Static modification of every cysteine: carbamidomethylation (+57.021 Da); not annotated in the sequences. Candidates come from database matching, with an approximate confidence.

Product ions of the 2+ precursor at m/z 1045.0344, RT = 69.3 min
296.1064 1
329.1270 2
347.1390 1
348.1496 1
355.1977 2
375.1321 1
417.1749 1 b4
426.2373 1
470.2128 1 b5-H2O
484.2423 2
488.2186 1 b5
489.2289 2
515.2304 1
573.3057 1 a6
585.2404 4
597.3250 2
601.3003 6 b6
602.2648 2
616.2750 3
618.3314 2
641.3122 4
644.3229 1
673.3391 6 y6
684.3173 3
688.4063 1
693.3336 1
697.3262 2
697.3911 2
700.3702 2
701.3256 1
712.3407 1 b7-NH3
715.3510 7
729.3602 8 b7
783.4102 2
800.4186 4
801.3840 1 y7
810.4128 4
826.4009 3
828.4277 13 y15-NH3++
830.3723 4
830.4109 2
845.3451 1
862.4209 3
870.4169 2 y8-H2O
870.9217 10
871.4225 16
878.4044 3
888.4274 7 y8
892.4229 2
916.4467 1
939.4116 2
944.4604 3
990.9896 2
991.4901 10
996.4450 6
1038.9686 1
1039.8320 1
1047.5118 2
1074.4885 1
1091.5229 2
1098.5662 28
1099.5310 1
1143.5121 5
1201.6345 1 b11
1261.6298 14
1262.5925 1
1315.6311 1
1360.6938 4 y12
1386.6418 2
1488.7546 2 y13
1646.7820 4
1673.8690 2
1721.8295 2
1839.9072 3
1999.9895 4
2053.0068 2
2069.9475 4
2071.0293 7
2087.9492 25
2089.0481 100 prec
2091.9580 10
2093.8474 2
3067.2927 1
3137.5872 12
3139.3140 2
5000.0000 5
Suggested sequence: IGMDALQIYPVSQANANQR [90%]
Modified residues: none; Formula: C89H145N27O29S; Explained intensity: 36%; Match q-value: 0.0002; Measured neutral mass: 2088.054 Da; Order not fixed by the main ion series: I1-D4, I8-V11, A14-R19

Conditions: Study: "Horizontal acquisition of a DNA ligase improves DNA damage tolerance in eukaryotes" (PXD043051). Derived from Adineta vaga. Sample conditions: material: whole animal soluble protein extract. The peptides come from proteins digested with trypsin. Spectrometer: timsTOF Pro.